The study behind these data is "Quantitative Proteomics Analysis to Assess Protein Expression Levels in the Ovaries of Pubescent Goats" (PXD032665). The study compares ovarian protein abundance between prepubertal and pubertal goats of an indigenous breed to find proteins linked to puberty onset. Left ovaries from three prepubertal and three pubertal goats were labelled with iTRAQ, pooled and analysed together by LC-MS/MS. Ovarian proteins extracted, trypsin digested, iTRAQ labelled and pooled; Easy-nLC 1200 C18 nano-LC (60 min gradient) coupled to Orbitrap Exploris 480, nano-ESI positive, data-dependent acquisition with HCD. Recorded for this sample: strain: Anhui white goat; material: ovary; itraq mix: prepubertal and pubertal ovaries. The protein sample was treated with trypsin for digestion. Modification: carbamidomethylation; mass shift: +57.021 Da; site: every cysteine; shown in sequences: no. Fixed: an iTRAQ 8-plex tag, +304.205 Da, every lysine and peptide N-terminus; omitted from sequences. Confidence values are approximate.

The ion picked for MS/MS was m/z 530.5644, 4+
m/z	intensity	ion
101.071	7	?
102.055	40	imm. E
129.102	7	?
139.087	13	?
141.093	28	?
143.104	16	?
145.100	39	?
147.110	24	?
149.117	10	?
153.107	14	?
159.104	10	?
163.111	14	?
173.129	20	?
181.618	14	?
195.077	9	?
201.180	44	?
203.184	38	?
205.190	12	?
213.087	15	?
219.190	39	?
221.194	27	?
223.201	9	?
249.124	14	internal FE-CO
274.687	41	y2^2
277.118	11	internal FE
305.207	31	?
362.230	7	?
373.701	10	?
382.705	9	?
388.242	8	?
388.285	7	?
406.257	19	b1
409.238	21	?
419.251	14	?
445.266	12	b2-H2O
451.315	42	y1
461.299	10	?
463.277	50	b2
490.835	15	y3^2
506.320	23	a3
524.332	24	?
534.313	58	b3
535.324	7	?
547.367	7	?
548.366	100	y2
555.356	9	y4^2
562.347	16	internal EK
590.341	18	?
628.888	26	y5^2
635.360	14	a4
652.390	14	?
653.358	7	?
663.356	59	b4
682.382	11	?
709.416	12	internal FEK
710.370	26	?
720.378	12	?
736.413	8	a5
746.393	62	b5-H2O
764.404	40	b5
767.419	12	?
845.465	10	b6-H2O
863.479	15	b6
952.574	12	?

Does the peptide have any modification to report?
The answer is no.

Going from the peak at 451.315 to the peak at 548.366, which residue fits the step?
The gap amounts to 97.051; the matching residue is proline (P) at residue mass 97.053.

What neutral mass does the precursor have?
From (m/z − 1.00728) × 4 we get 2118.228 Da.

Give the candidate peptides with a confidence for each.
- TGAETVFEKPK (prob. 99%)

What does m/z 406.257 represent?
The signal at m/z 406.257 is annotated b1: the first residue (T), charge 1+.

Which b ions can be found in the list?
b1, b2, b3, b4, b5 and b6.

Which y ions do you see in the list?
y1, y2, y3, y4 and y5.